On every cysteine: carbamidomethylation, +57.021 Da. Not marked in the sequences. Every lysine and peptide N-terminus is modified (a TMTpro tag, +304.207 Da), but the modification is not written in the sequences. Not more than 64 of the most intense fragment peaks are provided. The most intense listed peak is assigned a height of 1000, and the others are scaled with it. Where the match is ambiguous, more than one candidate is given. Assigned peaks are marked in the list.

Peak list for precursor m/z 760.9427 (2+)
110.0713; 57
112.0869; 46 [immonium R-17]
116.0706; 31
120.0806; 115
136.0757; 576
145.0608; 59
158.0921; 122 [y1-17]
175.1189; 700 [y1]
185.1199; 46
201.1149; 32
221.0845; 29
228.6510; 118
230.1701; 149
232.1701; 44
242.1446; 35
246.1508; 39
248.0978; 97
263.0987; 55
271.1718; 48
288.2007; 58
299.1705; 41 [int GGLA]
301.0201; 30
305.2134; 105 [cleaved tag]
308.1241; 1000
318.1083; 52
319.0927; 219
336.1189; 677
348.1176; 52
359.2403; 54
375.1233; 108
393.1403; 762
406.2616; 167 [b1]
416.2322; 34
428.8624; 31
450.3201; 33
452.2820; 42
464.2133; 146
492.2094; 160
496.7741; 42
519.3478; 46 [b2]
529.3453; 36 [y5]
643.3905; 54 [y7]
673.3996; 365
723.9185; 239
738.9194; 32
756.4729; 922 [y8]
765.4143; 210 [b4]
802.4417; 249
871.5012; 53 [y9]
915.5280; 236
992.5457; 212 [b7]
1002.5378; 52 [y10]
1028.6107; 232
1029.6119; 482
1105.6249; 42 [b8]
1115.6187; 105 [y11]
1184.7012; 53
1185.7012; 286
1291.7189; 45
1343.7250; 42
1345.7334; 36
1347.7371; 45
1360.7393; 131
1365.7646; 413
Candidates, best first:
- TLMN(+0.98)LGGLAVAR - firm
Modifications: deamidation on N4
Chemical formula: C60[13C]7H118N16[15N]2O19S
Theoretical neutral mass: 1519.8717 Da
Error: -0.6 ppm
Explained intensity: 27%
Backbone bonds with an ion: 8 of 11
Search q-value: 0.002
Taxon: Homo sapiens

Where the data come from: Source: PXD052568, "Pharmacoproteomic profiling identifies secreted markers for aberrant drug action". Sampled organism(s): Homo sapiens. The peptides come from proteins digested with trypsin.